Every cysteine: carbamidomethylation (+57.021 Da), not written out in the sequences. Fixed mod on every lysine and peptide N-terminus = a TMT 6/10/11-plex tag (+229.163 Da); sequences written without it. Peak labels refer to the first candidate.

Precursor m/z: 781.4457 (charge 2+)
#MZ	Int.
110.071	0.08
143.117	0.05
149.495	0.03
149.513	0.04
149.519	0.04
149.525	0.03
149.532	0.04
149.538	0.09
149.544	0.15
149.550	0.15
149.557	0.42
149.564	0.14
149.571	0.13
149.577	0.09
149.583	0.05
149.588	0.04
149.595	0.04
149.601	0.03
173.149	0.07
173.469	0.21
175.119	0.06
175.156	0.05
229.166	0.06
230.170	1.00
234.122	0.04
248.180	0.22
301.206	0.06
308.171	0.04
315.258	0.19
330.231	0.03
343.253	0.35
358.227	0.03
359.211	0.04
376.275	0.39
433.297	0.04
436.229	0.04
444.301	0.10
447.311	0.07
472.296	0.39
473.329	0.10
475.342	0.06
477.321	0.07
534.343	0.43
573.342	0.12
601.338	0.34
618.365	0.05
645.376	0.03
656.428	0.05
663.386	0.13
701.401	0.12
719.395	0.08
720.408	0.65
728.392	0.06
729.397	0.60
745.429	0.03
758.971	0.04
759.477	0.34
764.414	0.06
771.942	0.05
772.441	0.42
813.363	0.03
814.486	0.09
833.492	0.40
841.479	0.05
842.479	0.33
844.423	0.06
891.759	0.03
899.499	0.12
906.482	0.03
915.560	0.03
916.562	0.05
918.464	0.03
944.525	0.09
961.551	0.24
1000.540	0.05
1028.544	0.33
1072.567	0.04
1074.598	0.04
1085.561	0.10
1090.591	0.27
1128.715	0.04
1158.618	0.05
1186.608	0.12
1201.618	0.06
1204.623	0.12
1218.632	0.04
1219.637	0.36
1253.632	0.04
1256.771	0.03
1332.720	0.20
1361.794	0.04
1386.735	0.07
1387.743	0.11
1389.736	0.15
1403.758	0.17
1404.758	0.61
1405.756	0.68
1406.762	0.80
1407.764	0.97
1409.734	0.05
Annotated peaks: 230.170 [tag ion], 315.258 [a1], 343.253 [b1], 376.275 [y1], 444.301 [a2], 472.296 [b2], 477.321 [y2], 534.343 [y3], 573.342 [a3], 601.338 [b3], 645.376 [y4-H2O], 663.386 [y4], 701.401 [a4], 720.408 [y5], 729.397 [b4], 772.441 [prec-H2O^2], 814.486 [a5], 833.492 [y6], 842.479 [b5], 899.499 [b6], 944.525 [y7-NH3], 961.551 [y7], 1028.544 [b7], 1085.561 [b8], 1090.591 [y8], 1158.618 [a9], 1186.608 [b9], 1201.618 [y9-H2O], 1219.637 [y9]
Best match: LEEQLGEGTK
Probability correct: 99%
Competing matches: none found
Theoretical neutral mass: 1560.8765 Da; Error: +0.2 ppm; Matched intensity: 49%; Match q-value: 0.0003; Species: Chaetomium thermophilum; Order not shown by the fragments: none

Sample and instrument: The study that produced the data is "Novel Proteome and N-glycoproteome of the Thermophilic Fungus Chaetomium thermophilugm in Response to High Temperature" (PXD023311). The sample analysed here came from Thermochaetoides thermophila. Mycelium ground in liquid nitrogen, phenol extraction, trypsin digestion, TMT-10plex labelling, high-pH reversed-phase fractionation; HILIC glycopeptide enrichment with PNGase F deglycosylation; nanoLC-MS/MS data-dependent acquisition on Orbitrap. The proteins underwent trypsin digestion. Setup: Q Exactive Plus, HCD.